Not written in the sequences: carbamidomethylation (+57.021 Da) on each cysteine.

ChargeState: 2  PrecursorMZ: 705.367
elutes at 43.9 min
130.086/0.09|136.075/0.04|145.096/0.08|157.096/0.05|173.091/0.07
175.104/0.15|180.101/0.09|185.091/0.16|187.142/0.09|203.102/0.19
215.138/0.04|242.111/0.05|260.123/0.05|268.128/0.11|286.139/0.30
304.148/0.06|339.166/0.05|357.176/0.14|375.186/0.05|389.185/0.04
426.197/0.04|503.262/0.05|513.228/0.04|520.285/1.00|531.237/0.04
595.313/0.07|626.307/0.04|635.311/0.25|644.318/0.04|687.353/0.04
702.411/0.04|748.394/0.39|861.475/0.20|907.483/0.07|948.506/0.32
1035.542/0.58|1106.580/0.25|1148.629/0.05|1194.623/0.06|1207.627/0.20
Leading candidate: TTTASSLLDPTFR
Confidence: confident
Close rivals: none
Modifications: none; Formula: C61H100N16O22; Theoretical neutral mass: 1408.7198 Da; Bond coverage: 8 of 12; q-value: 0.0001; From protein: Small Nuclear RNA (snRNA) Associated protein (sna-2, Q94050); Organism: Caenorhabditis elegans; Neutral mass: 1408.719 Da
Peak identities: int. TA-CO at 145.096 | int. TA at 173.091 | a2 at 175.104 | b2-H2O at 185.091 | b2 at 203.102 | int. TAS-H2O at 242.111 | int. TAS at 260.123 | b3-H2O at 286.139 | b3 at 304.148 | b4-H2O at 357.176 | b4 at 375.186 | y4-NH3 at 503.262 | y4 at 520.285 | b6-H2O at 531.237 | y11-H2O++ at 595.313 | y5 at 635.311 | b7-H2O at 644.318 | y6 at 748.394 | y7 at 861.475 | y8 at 948.506 | y9 at 1035.542 | y10 at 1106.580 | y11 at 1207.627

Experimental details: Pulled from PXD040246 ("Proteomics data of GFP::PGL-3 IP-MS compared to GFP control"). Species sampled: Caenorhabditis elegans. Experimental condition: material: embryos; treatment: heat stress (26 °C); extract: GFP-Trap immunoprecipitation. Cleaved with trypsin. Acquisition details: instrument Orbitrap Exploris 480, fragmentation HCD.